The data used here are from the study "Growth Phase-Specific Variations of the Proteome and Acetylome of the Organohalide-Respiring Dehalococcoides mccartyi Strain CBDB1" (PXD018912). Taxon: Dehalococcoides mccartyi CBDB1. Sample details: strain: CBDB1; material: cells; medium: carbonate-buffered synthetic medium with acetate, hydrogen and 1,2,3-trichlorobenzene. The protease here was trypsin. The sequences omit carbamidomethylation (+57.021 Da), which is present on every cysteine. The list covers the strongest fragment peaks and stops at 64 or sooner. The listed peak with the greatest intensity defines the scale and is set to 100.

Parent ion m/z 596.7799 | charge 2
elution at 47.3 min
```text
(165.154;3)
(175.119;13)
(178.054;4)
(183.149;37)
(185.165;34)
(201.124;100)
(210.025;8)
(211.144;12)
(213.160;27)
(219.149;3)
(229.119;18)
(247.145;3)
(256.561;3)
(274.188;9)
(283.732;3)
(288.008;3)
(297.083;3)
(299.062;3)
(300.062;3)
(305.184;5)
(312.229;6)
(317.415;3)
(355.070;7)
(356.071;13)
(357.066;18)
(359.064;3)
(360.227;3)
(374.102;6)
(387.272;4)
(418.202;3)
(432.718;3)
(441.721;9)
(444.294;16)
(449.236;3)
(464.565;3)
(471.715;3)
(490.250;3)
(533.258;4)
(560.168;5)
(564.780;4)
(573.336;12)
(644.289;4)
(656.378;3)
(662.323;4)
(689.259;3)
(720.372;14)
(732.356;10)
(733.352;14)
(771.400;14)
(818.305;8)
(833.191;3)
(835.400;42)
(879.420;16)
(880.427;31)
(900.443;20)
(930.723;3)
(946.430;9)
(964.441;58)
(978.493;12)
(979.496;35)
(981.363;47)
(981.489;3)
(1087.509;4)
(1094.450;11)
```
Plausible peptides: {"DIEDM(ox)EGLVR": "firm, 99%"}
PTMs: oxidation on M5 | Explained intensity: 43% | Cleavages seen: 8 of 9 | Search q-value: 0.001 | From protein: Hydrogenase, EchA subunit (echA, A0A916KMD9) | Location: 410-419 | Organism: Dehalococcoides mccartyi | Precursor neutral mass: 1191.545 Da
Fragment assignments: y1 = 175.119, a2 = 201.124, b2 = 229.119, y2 = 274.188, y3 = 387.272, y7²⁺ = 418.202, y4 = 444.294, parent-CH4SO²⁺ = 564.780, y5 = 573.336, y6-CH4SO = 656.378, y6 = 720.372, y7-CH4SO = 771.400, y7 = 835.400, y8-CH4SO = 900.443, y8-H2O = 946.430, y8 = 964.441
Apparently also in the isolation window: VLVFAQGEAEK, 2+, precursor 595.82. Ions: b2 = 213.160, b3 = 312.229, y5 = 533.258, y7 = 732.356, y8 = 879.420, y9 = 978.493